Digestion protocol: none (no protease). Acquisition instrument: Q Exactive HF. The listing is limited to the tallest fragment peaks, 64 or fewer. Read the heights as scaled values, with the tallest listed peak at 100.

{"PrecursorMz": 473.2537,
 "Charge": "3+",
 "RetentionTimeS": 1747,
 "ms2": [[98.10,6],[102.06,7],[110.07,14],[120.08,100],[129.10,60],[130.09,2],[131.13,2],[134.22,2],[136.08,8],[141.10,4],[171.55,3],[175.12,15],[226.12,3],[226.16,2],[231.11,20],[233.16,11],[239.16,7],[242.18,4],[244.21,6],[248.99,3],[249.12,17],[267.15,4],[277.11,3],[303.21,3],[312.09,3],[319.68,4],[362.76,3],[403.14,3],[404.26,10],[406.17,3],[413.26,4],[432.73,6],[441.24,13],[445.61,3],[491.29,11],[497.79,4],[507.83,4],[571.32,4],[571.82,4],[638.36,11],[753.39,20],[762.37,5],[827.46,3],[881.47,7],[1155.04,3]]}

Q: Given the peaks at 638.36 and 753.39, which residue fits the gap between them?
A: The interval measures 115.03 and matches aspartate (D), residue mass 115.03.

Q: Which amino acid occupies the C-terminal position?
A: Arginine (R)

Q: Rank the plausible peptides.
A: EFFLKDFSTKR (0.99)

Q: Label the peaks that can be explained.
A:
102.06 → a1+
120.08 → F immonium
175.12 → y1+
242.18 → internal LK
249.12 → a2+
303.21 → y2+
319.68 → y5++
404.26 → y3+
406.17 → b3-H2O+
432.73 → y7-NH3++
441.24 → y7++
491.29 → y4+
497.79 → y8++
571.32 → y9++
571.82 → y9++ 13C
638.36 → y5+
753.39 → y6+
762.37 → b6-H2O+
881.47 → y7+

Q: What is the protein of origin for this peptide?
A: Collagen alpha-3(VI) chain (COL6A3, P12111), residues 1690 to 1700.

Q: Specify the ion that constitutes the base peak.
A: The peak at m/z 120.08 belongs to F immonium, i.e. the immonium ion of phenylalanine.

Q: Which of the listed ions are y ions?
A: y1, y2, y3, y4, y5, y6, y7, y8 and y9.

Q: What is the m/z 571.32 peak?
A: m/z 571.32 = y9++; the last 9 residues (FLKDFSTKR), charge 2+.